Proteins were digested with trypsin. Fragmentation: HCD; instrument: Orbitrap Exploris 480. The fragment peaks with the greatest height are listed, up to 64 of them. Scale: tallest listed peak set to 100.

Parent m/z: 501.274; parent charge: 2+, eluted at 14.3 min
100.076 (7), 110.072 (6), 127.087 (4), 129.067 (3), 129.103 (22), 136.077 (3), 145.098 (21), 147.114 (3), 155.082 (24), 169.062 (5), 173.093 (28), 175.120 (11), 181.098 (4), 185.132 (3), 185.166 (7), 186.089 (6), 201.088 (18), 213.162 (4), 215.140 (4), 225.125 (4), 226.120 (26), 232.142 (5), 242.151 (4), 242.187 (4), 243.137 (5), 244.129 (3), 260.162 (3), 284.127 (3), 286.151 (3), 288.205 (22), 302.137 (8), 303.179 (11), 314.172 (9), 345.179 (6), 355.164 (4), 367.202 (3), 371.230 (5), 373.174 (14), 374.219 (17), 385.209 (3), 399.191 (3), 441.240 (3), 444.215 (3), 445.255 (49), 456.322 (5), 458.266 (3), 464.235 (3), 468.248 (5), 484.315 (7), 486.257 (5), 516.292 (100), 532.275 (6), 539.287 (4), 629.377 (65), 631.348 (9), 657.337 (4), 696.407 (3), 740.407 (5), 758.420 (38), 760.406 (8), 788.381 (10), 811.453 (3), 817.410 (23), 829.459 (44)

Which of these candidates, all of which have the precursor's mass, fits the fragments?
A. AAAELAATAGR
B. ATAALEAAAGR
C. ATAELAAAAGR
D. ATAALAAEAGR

Chosen: C (ATAELAAAAGR). Matches (b and y ions) = 3 for A, 9 for B, 13 for C and 7 for D.

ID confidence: 99%
Fragment ions:
y6+	516.292
y7+	629.377
y5+	445.255
y9+	829.459
y8+	758.420
b2+	173.093
b3-H2O+	226.120
b2-H2O+	155.082
a2+	145.098
int(AE)	201.088
y4+	374.219
b4+	373.174
y1+	175.120
y3+	303.179
int(AEL)	314.172
int(TAE)	302.137
a4+	345.179
int(EL)	243.137
b5-H2O+	468.248
y8-H2O+	740.407
y2+	232.142
b5+	486.257
b6-H2O+	539.287
b4-H2O+	355.164
int(EL-H2O)	225.125
int(EL-CO)	215.140
int(AELA)	385.209
a5+	458.266
y3-NH3+	286.151
b3+	244.129
int(LA)	185.132
int(TAE-H2O)	284.127
int(AG)	129.067
y9-H2O+	811.453